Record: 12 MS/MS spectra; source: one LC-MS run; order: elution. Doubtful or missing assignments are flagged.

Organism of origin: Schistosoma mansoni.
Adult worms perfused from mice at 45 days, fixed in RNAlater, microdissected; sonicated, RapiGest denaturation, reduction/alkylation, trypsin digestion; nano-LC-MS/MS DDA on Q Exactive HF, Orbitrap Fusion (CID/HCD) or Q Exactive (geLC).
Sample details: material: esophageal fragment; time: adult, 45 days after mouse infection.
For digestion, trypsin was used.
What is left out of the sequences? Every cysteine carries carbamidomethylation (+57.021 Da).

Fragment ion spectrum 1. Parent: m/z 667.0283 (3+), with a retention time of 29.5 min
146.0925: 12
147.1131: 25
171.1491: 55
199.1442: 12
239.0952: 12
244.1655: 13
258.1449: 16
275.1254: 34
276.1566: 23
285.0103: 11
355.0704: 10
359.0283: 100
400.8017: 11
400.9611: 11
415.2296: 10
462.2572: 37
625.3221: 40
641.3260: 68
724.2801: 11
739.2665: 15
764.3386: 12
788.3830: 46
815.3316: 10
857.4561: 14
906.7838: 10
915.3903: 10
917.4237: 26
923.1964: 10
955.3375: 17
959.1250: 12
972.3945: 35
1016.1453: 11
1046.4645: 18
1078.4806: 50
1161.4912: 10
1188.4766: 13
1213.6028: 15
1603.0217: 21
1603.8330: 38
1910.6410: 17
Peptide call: VVSALTSKDELSKPEGNPK, probable, 90%
Molecular formula: C86H147N23O31
Observed mass: 1998.063 Da
Fragment annotation:
146.0925: 12 unknown
147.1131: 25 y1
171.1491: 55 a2
199.1442: 12 b2
239.0952: 12 unknown
244.1655: 13 y2
258.1449: 16 internal-VSA
275.1254: 34 unknown
276.1566: 23 unknown
285.0103: 11 unknown
355.0704: 10 unknown
359.0283: 100 unknown
400.8017: 11 unknown
400.9611: 11 unknown
415.2296: 10 y4
462.2572: 37 unknown
625.3221: 40 unknown
641.3260: 68 y6
724.2801: 11 unknown
739.2665: 15 unknown
764.3386: 12 unknown
788.3830: 46 unknown
815.3316: 10 unknown
857.4561: 14 y16 2+
906.7838: 10 unknown
915.3903: 10 unknown
917.4237: 26 unknown
923.1964: 10 unknown
955.3375: 17 unknown
959.1250: 12 unknown
972.3945: 35 unknown
1016.1453: 11 unknown
1046.4645: 18 unknown
1078.4806: 50 unknown
1161.4912: 10 unknown
1188.4766: 13 unknown
1213.6028: 15 y11
1603.0217: 21 unknown
1603.8330: 38 unknown
1910.6410: 17 unknown
Looks chimeric with: HHMM[Oxidation]GETDEEYYSVEK, charge 3, m/z 667.61; its peaks: b2 275.13, y2 276.16, y4 462.26, y5 625.32, b6 739.27, y6 788.38, y7 917.42, b8 955.34, y8 1046.46, y9 1161.49

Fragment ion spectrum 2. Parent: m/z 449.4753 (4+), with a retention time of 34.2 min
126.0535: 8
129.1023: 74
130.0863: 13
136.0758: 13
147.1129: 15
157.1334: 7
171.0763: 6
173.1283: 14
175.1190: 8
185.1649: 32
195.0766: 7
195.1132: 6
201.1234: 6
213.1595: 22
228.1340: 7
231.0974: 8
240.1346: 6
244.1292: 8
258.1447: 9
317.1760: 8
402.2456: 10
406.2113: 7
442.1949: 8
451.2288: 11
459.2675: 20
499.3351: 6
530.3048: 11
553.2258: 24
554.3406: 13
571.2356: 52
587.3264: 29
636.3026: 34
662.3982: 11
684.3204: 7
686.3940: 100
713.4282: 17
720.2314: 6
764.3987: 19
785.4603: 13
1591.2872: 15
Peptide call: ESDKEIESLKTEMQK, probable, 90%
Molecular formula: C74H127N19O30S
Observed mass: 1793.872 Da
Fragment annotation:
126.0535: 8 unknown
129.1023: 74 y1-H2O
130.0863: 13 y1-NH3
136.0758: 13 unknown
147.1129: 15 y1
157.1334: 7 unknown
171.0763: 6 unknown
173.1283: 14 unknown
175.1190: 8 unknown
185.1649: 32 unknown
195.0766: 7 unknown
195.1132: 6 unknown
201.1234: 6 unknown
213.1595: 22 unknown
228.1340: 7 unknown
231.0974: 8 unknown
240.1346: 6 unknown
244.1292: 8 unknown
258.1447: 9 y2-NH3
317.1760: 8 unknown
402.2456: 10 unknown
406.2113: 7 y3
442.1949: 8 b4-H2O
451.2288: 11 unknown
459.2675: 20 unknown
499.3351: 6 unknown
530.3048: 11 unknown
553.2258: 24 unknown
554.3406: 13 unknown
571.2356: 52 b5-H2O
587.3264: 29 unknown
636.3026: 34 y5
662.3982: 11 unknown
684.3204: 7 b6-H2O
686.3940: 100 unknown
713.4282: 17 unknown
720.2314: 6 unknown
764.3987: 19 y6
785.4603: 13 unknown
1591.2872: 15 unknown

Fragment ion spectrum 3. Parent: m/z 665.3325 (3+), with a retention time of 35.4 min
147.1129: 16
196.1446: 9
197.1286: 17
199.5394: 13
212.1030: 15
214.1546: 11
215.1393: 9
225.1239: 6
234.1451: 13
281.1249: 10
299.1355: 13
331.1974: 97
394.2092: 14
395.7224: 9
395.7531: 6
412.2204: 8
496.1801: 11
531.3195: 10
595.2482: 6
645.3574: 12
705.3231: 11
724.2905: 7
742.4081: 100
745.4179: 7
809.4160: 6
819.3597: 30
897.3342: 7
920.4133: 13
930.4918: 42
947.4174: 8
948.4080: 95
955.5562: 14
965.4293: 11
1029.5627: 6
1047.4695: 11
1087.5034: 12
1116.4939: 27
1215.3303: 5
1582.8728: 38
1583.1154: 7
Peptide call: QLEVHDNEVSTPNSLPSK, probable, 90%
Molecular formula: C84H136N24O32
Observed mass: 1992.976 Da
Fragment annotation:
147.1129: 16 y1
196.1446: 9 unknown
197.1286: 17 unknown
199.5394: 13 unknown
212.1030: 15 internal-PN
214.1546: 11 a2
215.1393: 9 unknown
225.1239: 6 b2-NH3
234.1451: 13 y2
281.1249: 10 internal-PNS-H2O
299.1355: 13 internal-PNS
331.1974: 97 y3
394.2092: 14 unknown
395.7224: 9 unknown
395.7531: 6 unknown
412.2204: 8 internal-PNSL
496.1801: 11 internal-HDNE
531.3195: 10 y5
595.2482: 6 unknown
645.3574: 12 y6
705.3231: 11 b6-NH3
724.2905: 7 unknown
742.4081: 100 y7
745.4179: 7 unknown
809.4160: 6 unknown
819.3597: 30 b7-NH3
897.3342: 7 unknown
920.4133: 13 unknown
930.4918: 42 y9
947.4174: 8 b8-H2O
948.4080: 95 b8-NH3
955.5562: 14 unknown
965.4293: 11 b8
1029.5627: 6 y10
1047.4695: 11 b9-NH3
1087.5034: 12 unknown
1116.4939: 27 unknown
1215.3303: 5 unknown
1582.8728: 38 unknown
1583.1154: 7 unknown

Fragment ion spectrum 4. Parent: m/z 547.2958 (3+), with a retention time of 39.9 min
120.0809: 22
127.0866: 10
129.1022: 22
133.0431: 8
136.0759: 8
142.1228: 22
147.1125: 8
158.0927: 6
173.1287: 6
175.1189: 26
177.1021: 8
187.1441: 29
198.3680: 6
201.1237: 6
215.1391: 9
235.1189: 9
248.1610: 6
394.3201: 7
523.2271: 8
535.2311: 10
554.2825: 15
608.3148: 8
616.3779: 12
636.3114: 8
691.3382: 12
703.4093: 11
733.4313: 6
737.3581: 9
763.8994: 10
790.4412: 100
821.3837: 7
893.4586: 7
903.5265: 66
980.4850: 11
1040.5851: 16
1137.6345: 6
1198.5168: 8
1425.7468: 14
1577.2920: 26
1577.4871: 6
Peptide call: ITGSSGPHLSSGLTGLR, confident, 99%
Molecular formula: C69H118N22O24
Observed mass: 1638.866 Da
Fragment annotation:
120.0809: 22 unknown
127.0866: 10 unknown
129.1022: 22 unknown
133.0431: 8 unknown
136.0759: 8 unknown
142.1228: 22 unknown
147.1125: 8 unknown
158.0927: 6 y1-NH3
173.1287: 6 internal-LS-CO
175.1189: 26 y1
177.1021: 8 unknown
187.1441: 29 a2
198.3680: 6 unknown
201.1237: 6 internal-LS
215.1391: 9 b2
235.1189: 9 internal-PH
248.1610: 6 unknown
394.3201: 7 unknown
523.2271: 8 unknown
535.2311: 10 unknown
554.2825: 15 unknown
608.3148: 8 unknown
616.3779: 12 y6
636.3114: 8 unknown
691.3382: 12 unknown
703.4093: 11 y7
733.4313: 6 unknown
737.3581: 9 b8
763.8994: 10 y16 2+
790.4412: 100 y8
821.3837: 7 unknown
893.4586: 7 unknown
903.5265: 66 y9
980.4850: 11 unknown
1040.5851: 16 y10
1137.6345: 6 y11
1198.5168: 8 unknown
1425.7468: 14 y15
1577.2920: 26 unknown
1577.4871: 6 unknown

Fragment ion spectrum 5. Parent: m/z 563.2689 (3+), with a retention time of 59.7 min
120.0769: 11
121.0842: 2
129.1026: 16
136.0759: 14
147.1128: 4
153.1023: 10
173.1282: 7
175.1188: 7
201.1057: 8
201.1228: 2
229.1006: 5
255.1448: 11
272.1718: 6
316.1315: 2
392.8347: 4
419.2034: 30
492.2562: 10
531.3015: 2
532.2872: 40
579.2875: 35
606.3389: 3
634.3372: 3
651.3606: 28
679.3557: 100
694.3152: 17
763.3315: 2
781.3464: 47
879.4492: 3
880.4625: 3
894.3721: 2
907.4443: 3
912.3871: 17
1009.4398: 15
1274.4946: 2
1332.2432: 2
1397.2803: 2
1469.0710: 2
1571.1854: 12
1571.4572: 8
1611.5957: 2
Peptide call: RFDLFPMSDSGYPR, confident, 99%
Molecular formula: C76H110N20O22S
Observed mass: 1686.785 Da
Fragment annotation:
120.0769: 11 unknown
121.0842: 2 unknown
129.1026: 16 unknown
136.0759: 14 Y immonium
147.1128: 4 unknown
153.1023: 10 unknown
173.1282: 7 unknown
175.1188: 7 y1
201.1057: 8 internal-PM-CO
201.1228: 2 unknown
229.1006: 5 internal-PM
255.1448: 11 y2-NH3
272.1718: 6 y2
316.1315: 2 internal-PMS
392.8347: 4 unknown
419.2034: 30 b3
492.2562: 10 y4
531.3015: 2 unknown
532.2872: 40 b4
579.2875: 35 y5
606.3389: 3 unknown
634.3372: 3 unknown
651.3606: 28 a5
679.3557: 100 b5
694.3152: 17 y6
763.3315: 2 y7-H2O
781.3464: 47 y7
879.4492: 3 a7
880.4625: 3 unknown
894.3721: 2 y8-H2O
907.4443: 3 b7
912.3871: 17 y8
1009.4398: 15 y9
1274.4946: 2 unknown
1332.2432: 2 unknown
1397.2803: 2 unknown
1469.0710: 2 unknown
1571.1854: 12 unknown
1571.4572: 8 unknown
1611.5957: 2 unknown

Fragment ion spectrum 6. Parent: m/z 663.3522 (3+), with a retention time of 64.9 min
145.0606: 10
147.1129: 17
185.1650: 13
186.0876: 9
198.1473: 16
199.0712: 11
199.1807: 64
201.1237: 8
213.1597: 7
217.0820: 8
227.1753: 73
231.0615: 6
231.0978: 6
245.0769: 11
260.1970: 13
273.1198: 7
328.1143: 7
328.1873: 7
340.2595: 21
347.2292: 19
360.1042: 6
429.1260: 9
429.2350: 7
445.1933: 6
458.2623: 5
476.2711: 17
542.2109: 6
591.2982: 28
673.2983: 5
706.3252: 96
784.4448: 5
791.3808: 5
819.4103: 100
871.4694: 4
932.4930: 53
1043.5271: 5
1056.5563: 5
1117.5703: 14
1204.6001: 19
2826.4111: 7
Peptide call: LLIVDTESGQLLDDESLK, confident, 99%
Molecular formula: C86H146N20O33
Observed mass: 1987.035 Da
Fragment annotation:
145.0606: 10 internal-SG
147.1129: 17 y1
185.1650: 13 internal-IV-CO
186.0876: 9 internal-GQ
198.1473: 16 unknown
199.0712: 11 internal-DT-H2O
199.1807: 64 a2
201.1237: 8 internal-SL
213.1597: 7 internal-IV
217.0820: 8 internal-DT
227.1753: 73 b2
231.0615: 6 internal-DD
231.0978: 6 internal-TE
245.0769: 11 internal-DE
260.1970: 13 y2
273.1198: 7 internal-SGQ
328.1143: 7 unknown
328.1873: 7 internal-IVD
340.2595: 21 b3
347.2292: 19 y3
360.1042: 6 internal-DDE
429.1260: 9 unknown
429.2350: 7 internal-IVDT
445.1933: 6 internal-VDTE
458.2623: 5 y4-H2O
476.2711: 17 y4
542.2109: 6 unknown
591.2982: 28 y5
673.2983: 5 unknown
706.3252: 96 y6
784.4448: 5 b7
791.3808: 5 unknown
819.4103: 100 y7
871.4694: 4 b8
932.4930: 53 y8
1043.5271: 5 y9-NH3
1056.5563: 5 b10
1117.5703: 14 y10
1204.6001: 19 y11
2826.4111: 7 unknown

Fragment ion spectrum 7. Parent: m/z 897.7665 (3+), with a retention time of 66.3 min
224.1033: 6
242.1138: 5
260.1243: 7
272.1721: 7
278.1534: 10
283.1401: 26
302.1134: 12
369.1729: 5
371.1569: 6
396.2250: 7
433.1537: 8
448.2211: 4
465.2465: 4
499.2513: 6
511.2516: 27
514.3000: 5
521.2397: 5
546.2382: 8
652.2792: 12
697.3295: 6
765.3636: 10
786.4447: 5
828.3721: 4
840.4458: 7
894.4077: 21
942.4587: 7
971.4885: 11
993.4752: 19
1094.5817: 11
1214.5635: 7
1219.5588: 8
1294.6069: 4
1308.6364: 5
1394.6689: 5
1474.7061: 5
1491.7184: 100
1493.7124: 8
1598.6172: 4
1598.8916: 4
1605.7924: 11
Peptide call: TASPGQLDWMLPSGEKVEIMNEMK, probable, 90%
Molecular formula: C116H187N29O38S3
Observed mass: 2690.278 Da
Fragment annotation:
224.1033: 6 unknown
242.1138: 5 b3-H2O
260.1243: 7 b3
272.1721: 7 unknown
278.1534: 10 y2
283.1401: 26 internal-PGQ
302.1134: 12 internal-DW
369.1729: 5 unknown
371.1569: 6 internal-PSGE
396.2250: 7 internal-PGQL
433.1537: 8 internal-DWM
448.2211: 4 unknown
465.2465: 4 unknown
499.2513: 6 internal-PSGEK
511.2516: 27 internal-PGQLD
514.3000: 5 unknown
521.2397: 5 y4
546.2382: 8 internal-LDWM
652.2792: 12 y5
697.3295: 6 internal-PGQLDW
765.3636: 10 y6
786.4447: 5 unknown
828.3721: 4 unknown
840.4458: 7 unknown
894.4077: 21 y7
942.4587: 7 unknown
971.4885: 11 unknown
993.4752: 19 y8
1094.5817: 11 unknown
1214.5635: 7 unknown
1219.5588: 8 unknown
1294.6069: 4 unknown
1308.6364: 5 unknown
1394.6689: 5 y12
1474.7061: 5 y13-NH3
1491.7184: 100 y13
1493.7124: 8 unknown
1598.6172: 4 unknown
1598.8916: 4 unknown
1605.7924: 11 unknown

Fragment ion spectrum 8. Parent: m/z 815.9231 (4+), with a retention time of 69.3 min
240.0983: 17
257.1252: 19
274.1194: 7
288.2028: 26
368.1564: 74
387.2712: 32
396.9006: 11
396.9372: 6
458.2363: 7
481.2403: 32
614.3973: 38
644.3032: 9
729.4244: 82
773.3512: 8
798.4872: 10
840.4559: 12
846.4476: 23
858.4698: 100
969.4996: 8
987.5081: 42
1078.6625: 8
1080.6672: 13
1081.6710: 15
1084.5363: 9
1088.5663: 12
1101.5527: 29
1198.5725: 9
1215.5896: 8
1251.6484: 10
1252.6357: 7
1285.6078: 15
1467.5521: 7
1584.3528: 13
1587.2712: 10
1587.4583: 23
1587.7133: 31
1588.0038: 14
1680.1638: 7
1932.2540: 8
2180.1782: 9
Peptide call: QQQLYEIGNLLHPDVPISNNEEDNLVIR, probable, 90%
Molecular formula: C142H226N40O48
Observed mass: 3259.663 Da
Fragment annotation:
240.0983: 17 b2-NH3
257.1252: 19 b2
274.1194: 7 unknown
288.2028: 26 y2
368.1564: 74 b3-NH3
387.2712: 32 y3
396.9006: 11 unknown
396.9372: 6 unknown
458.2363: 7 unknown
481.2403: 32 b4-NH3
614.3973: 38 y5
644.3032: 9 b5-NH3
729.4244: 82 y6
773.3512: 8 b6-NH3
798.4872: 10 unknown
840.4559: 12 y7-H2O
846.4476: 23 unknown
858.4698: 100 y7
969.4996: 8 y8-H2O
987.5081: 42 y8
1078.6625: 8 unknown
1080.6672: 13 unknown
1081.6710: 15 unknown
1084.5363: 9 unknown
1088.5663: 12 unknown
1101.5527: 29 y9
1198.5725: 9 y10-NH3
1215.5896: 8 y10
1251.6484: 10 unknown
1252.6357: 7 unknown
1285.6078: 15 y11-NH3
1467.5521: 7 unknown
1584.3528: 13 unknown
1587.2712: 10 unknown
1587.4583: 23 unknown
1587.7133: 31 unknown
1588.0038: 14 unknown
1680.1638: 7 unknown
1932.2540: 8 unknown
2180.1782: 9 unknown

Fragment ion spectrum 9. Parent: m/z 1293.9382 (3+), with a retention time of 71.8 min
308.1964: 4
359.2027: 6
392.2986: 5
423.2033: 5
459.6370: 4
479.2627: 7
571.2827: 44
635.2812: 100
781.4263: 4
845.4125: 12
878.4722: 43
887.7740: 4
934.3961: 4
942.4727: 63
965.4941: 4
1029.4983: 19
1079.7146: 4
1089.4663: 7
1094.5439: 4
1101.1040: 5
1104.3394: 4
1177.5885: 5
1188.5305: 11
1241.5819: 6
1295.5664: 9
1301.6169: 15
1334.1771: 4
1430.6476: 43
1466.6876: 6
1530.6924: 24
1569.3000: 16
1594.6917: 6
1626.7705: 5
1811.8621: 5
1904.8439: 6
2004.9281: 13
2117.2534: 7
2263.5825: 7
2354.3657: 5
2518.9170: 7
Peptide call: DTDCITFVHVIEPVYNTPAIGMTM[Oxidation]ESPPIPDM[Oxidation]TR, possible, 55% or DTDCITFVHVIEPVYNTPAIGM[Oxidation]TMESPPIPDM[Oxidation]TR, unlikely, 35%
Observed mass: 3878.793 Da
Fragment annotation (top candidate):
308.1964: 4 internal-PPI
359.2027: 6 y3-CH4SO
392.2986: 5 unknown
423.2033: 5 y3
459.6370: 4 unknown
479.2627: 7 internal-HVIE
571.2827: 44 y5-CH4SO
635.2812: 100 y5
781.4263: 4 unknown
845.4125: 12 y7
878.4722: 43 y8-CH4SO
887.7740: 4 unknown
934.3961: 4 b8-H2O
942.4727: 63 y8
965.4941: 4 unknown
1029.4983: 19 y9
1079.7146: 4 unknown
1089.4663: 7 b9
1094.5439: 4 y10-CH4SO
1101.1040: 5 unknown
1104.3394: 4 unknown
1177.5885: 5 unknown
1188.5305: 11 b10
1241.5819: 6 y11-CH4SO
1295.5664: 9 unknown
1301.6169: 15 b11
1334.1771: 4 unknown
1430.6476: 43 b12
1466.6876: 6 unknown
1530.6924: 24 y14-CH4SO
1569.3000: 16 unknown
1594.6917: 6 y14
1626.7705: 5 b14
1811.8621: 5 y17-CH4SO
1904.8439: 6 unknown
2004.9281: 13 b17
2117.2534: 7 unknown
2263.5825: 7 unknown
2354.3657: 5 unknown
2518.9170: 7 unknown

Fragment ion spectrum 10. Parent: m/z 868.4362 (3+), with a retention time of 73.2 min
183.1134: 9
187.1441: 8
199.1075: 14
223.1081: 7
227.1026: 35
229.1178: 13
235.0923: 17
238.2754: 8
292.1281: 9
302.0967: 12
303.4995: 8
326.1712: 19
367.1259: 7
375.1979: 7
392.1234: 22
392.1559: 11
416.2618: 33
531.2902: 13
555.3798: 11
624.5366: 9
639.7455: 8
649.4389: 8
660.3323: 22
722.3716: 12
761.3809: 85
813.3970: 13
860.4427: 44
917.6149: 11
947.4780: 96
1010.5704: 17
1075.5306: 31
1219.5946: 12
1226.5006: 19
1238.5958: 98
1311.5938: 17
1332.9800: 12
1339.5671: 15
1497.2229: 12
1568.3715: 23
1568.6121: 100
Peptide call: AIDEGVDLLNPEVYQSVTEDQLR, probable, 90%
Molecular formula: C112H179N29O42
Observed mass: 2602.287 Da
Fragment annotation:
183.1134: 9 unknown
187.1441: 8 unknown
199.1075: 14 internal-PE-CO
223.1081: 7 unknown
227.1026: 35 internal-PE
229.1178: 13 internal-ID
235.0923: 17 unknown
238.2754: 8 unknown
292.1281: 9 internal-YQ
302.0967: 12 internal-DEG
303.4995: 8 unknown
326.1712: 19 internal-PEV
367.1259: 7 unknown
375.1979: 7 unknown
392.1234: 22 unknown
392.1559: 11 unknown
416.2618: 33 y3
531.2902: 13 y4
555.3798: 11 unknown
624.5366: 9 unknown
639.7455: 8 unknown
649.4389: 8 unknown
660.3323: 22 y5
722.3716: 12 unknown
761.3809: 85 y6
813.3970: 13 b8
860.4427: 44 y7
917.6149: 11 unknown
947.4780: 96 y8
1010.5704: 17 unknown
1075.5306: 31 y9
1219.5946: 12 unknown
1226.5006: 19 unknown
1238.5958: 98 y10
1311.5938: 17 unknown
1332.9800: 12 unknown
1339.5671: 15 unknown
1497.2229: 12 unknown
1568.3715: 23 unknown
1568.6121: 100 unknown

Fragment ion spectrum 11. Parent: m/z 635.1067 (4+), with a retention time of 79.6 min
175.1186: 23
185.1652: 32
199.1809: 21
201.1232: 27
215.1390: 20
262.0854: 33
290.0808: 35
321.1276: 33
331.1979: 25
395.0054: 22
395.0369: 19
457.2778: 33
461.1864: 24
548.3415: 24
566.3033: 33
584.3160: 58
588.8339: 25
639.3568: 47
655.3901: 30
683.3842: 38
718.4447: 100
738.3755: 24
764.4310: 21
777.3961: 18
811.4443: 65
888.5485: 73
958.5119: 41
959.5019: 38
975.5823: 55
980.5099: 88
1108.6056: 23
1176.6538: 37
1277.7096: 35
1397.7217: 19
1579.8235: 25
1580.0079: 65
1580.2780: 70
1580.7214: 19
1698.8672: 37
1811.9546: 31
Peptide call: [Acetyl]-MFASLKGLSAIVTGGSSGLGLATTKK, probable, 90%
Molecular formula: C112H193N29O35S
Observed mass: 2536.398 Da
Fragment annotation:
175.1186: 23 unknown
185.1652: 32 unknown
199.1809: 21 unknown
201.1232: 27 unknown
215.1390: 20 unknown
262.0854: 33 unknown
290.0808: 35 unknown
321.1276: 33 b2
331.1979: 25 internal-TTK
395.0054: 22 unknown
395.0369: 19 unknown
457.2778: 33 unknown
461.1864: 24 b4-H2O
548.3415: 24 y5
566.3033: 33 unknown
584.3160: 58 unknown
588.8339: 25 y13 2+
639.3568: 47 y14 2+
655.3901: 30 unknown
683.3842: 38 unknown
718.4447: 100 y7
738.3755: 24 unknown
764.4310: 21 unknown
777.3961: 18 b7
811.4443: 65 unknown
888.5485: 73 y9
958.5119: 41 unknown
959.5019: 38 b9-H2O
975.5823: 55 y10
980.5099: 88 unknown
1108.6056: 23 unknown
1176.6538: 37 y13
1277.7096: 35 y14
1397.7217: 19 unknown
1579.8235: 25 unknown
1580.0079: 65 unknown
1580.2780: 70 unknown
1580.7214: 19 unknown
1698.8672: 37 unknown
1811.9546: 31 unknown
Looks chimeric with: ARPGTTVQFLCELSTITGMKGGKVFWMR, charge 5, m/z 635.13; its peaks: y1 175.12, b6 584.32, b7 683.38, y5 738.38, b8 811.44, b9 958.51, y8 980.51, y9 1108.61, y12 1397.72, y16 1811.95

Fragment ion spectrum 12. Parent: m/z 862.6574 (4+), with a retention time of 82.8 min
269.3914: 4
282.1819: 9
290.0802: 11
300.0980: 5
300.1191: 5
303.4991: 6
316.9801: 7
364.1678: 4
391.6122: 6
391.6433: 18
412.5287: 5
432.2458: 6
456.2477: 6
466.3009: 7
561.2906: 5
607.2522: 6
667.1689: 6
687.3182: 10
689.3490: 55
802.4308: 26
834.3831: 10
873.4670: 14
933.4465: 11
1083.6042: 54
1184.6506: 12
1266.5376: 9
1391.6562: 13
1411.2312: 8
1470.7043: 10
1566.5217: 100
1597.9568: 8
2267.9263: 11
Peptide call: AGVVECAFVESDVTECEFFSTPLALGAEGVEK, probable, 90%
Molecular formula: C151H231N35O53S2
Observed mass: 3446.600 Da
Fragment annotation:
269.3914: 4 unknown
282.1819: 9 internal-PLA
290.0802: 11 internal-EC
300.0980: 5 unknown
300.1191: 5 unknown
303.4991: 6 unknown
316.9801: 7 unknown
364.1678: 4 unknown
391.6122: 6 unknown
391.6433: 18 unknown
412.5287: 5 unknown
432.2458: 6 y4
456.2477: 6 b5
466.3009: 7 unknown
561.2906: 5 y5
607.2522: 6 unknown
667.1689: 6 unknown
687.3182: 10 b7
689.3490: 55 y7
802.4308: 26 y8
834.3831: 10 b8
873.4670: 14 y9
933.4465: 11 b9
1083.6042: 54 y11
1184.6506: 12 y12
1266.5376: 9 unknown
1391.6562: 13 unknown
1411.2312: 8 unknown
1470.7043: 10 unknown
1566.5217: 100 unknown
1597.9568: 8 unknown
2267.9263: 11 unknown